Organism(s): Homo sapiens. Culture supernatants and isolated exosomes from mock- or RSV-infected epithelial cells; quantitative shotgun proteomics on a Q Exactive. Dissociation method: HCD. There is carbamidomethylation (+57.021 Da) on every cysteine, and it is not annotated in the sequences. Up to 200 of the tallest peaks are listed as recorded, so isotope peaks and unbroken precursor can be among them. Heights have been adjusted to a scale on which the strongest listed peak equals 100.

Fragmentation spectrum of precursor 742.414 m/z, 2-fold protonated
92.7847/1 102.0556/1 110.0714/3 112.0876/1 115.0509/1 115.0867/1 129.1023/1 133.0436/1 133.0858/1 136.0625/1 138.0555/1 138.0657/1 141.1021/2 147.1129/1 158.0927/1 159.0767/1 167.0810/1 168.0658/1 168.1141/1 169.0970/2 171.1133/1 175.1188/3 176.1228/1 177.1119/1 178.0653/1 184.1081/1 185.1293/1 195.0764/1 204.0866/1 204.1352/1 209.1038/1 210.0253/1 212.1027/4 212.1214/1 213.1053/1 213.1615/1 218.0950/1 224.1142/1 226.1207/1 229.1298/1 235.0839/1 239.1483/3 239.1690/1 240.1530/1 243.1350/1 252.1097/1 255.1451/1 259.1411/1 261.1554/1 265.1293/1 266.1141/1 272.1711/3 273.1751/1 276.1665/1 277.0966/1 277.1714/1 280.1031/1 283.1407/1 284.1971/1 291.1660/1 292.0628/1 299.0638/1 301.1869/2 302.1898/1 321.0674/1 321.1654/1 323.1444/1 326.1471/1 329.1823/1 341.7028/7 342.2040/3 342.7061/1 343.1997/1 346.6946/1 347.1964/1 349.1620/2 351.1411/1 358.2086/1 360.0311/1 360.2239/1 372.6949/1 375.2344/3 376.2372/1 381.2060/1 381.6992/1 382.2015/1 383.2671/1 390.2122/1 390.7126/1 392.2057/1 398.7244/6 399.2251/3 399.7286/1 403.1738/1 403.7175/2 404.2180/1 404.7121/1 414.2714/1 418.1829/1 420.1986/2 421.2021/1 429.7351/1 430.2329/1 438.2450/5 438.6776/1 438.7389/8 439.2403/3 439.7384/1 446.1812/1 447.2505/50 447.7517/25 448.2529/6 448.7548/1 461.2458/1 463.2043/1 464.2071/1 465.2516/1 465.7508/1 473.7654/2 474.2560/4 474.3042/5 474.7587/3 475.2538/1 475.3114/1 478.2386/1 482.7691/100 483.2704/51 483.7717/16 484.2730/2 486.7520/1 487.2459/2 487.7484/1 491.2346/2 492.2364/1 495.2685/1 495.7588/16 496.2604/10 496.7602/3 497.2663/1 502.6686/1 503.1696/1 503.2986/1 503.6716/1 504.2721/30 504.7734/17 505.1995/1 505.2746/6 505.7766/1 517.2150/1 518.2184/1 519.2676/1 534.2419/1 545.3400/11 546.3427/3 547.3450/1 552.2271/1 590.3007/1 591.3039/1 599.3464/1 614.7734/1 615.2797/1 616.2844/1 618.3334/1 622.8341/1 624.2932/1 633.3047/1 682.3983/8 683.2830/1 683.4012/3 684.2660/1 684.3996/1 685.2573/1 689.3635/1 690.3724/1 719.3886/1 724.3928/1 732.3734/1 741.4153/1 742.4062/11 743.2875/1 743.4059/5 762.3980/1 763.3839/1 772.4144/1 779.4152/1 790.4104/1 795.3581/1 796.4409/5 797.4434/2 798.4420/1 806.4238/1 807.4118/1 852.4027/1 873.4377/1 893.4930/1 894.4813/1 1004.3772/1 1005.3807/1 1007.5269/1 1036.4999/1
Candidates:
- [Acetyl]-HLARAPNHAVVTR	confident, 99%
PTMs: acetylation on the N-terminus | Monoisotopic mass: 1482.8168 Da | Matched intensity: 70% | From protein: Serotransferrin (TF, P02787) | Location: 597-609 | Protein's organism: Homo sapiens | Neutral mass: 1482.813 Da
Peak identities:
ion	m/z
y9++	482.77
y9++ isotope	483.27
y8++	447.25
y8++ isotope	447.75
y9++ 2nd isotope	483.77
y5	545.34
y6	682.40
y8-NH3++	438.74
y6++	341.70
y8++ 2nd isotope	448.25
y7++	398.72
y8-H2O++	438.25
y4	474.30
y7	796.44
y9-NH3++	474.26
int PN	212.10
int RAPN	439.24
y6++ isotope	342.20
y1	175.12
y5 isotope	546.34
y9-NH3++ isotope	474.76
imm H	110.07
y6 isotope	683.40
y3	375.23
y7++ isotope	399.23
int APNH	420.20
y9-H2O++	473.77
y7 isotope	797.44
y9++ 3rd isotope	484.27
int AP-CO	141.10
int AP	169.10
int PNH	349.16
y4 isotope	475.31
y8	893.49
y2	276.17
y7-NH3++	390.21
int NH	252.11
int PNHAV	519.27
y8++ 3rd isotope	448.75
y7-NH3++ isotope	390.71
int APN	283.14
int HA	209.10
y6 2nd isotope	684.40
y3-NH3	358.21
int APNH isotope	421.20
y2-NH3	259.14
y6++ 2nd isotope	342.71
y7-NH3	779.42
int PN-CO	184.11
y1-NH3	158.09
y5 2nd isotope	547.35
imm R-NH3	112.09
y3 isotope	376.24
y7++ 2nd isotope	399.73
int PN isotope	213.11
int PNHAVV	618.33
int NHA	323.14
y7 2nd isotope	798.44
int AV	171.11
int NH-CO	224.11
b8-H2O++	461.25
y2 isotope	277.17
int LA	185.13
y1 isotope	176.12